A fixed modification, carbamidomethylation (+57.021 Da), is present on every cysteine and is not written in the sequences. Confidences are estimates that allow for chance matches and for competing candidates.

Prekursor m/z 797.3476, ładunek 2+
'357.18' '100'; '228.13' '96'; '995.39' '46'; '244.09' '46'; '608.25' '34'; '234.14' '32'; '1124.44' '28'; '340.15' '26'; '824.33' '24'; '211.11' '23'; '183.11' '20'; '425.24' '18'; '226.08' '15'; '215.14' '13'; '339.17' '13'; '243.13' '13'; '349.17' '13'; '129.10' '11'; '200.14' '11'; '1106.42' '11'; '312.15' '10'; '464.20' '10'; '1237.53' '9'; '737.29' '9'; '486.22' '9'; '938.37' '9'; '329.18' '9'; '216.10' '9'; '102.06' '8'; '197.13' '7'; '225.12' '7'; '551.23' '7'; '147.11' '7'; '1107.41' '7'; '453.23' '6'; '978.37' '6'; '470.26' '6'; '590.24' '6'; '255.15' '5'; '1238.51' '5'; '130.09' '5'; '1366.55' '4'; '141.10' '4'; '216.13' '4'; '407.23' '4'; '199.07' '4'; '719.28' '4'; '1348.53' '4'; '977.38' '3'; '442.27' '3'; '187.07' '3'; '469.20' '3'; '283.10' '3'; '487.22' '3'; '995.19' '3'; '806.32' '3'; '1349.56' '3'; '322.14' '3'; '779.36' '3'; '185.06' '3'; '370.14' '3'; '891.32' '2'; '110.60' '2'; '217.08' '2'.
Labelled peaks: 147.11 y1+ +K, 234.14 y2+ +S, 349.17 y3+ +D, 464.20 y4+ +D, 551.23 y5+ +S, 608.25 y6+ +G, 737.29 y7+ +E, 824.33 y8+ +S, 938.37 y9+ +N, 995.39 y10+ +G, 1124.44 y11+ +E, 1237.53 y12+ +L, 1366.55 y13+ +E, 228.13 b2+ +IN, 357.18 b3+ +E, 470.26 b4+ +L, 129.10 y1-H2O+, 130.09 y1-NH3+, 216.13 y2-H2O+, 590.24 y6-H2O+, 719.28 y7-H2O+, 806.32 y8-H2O+, 977.38 y10-H2O+, 978.37 y10-NH3+, 1106.42 y11-H2O+, 1107.41 y11-NH3+, 211.11 b2-NH3+, 339.17 b3-H2O+, 340.15 b3-NH3+, 453.23 b4-NH3+, 200.14 a2+, 329.18 a3+, 442.27 a4+, 187.07 int(EG), 199.07 int(SE-H2O), 215.14 int(EL-CO), 216.10 int(NE-CO), 217.08 int(SE), 225.12 int(EL-H2O), 226.08 int(NE-H2O), 243.13 int(EL), 244.09 int(NE), 102.06 imm E
Best candidate: INELEGNSEGSDDSK
Estimated confidence: very strong, 99%
Could also be: none close
Molecular formula: C62H100N18O31
Bond coverage: 13 of 14
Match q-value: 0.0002
Organism: Salmo salar
Neutral mass: 1592.681 Da
Stretches of unproven order: I1-N2

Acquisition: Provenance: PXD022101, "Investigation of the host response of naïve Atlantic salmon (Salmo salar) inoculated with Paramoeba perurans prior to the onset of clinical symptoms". Material from Salmo salar was analysed. Recorded for this sample: material: blood serum. Proteolytic enzyme: trypsin. Note that the data were acquired on Q Exactive with HCD fragmentation.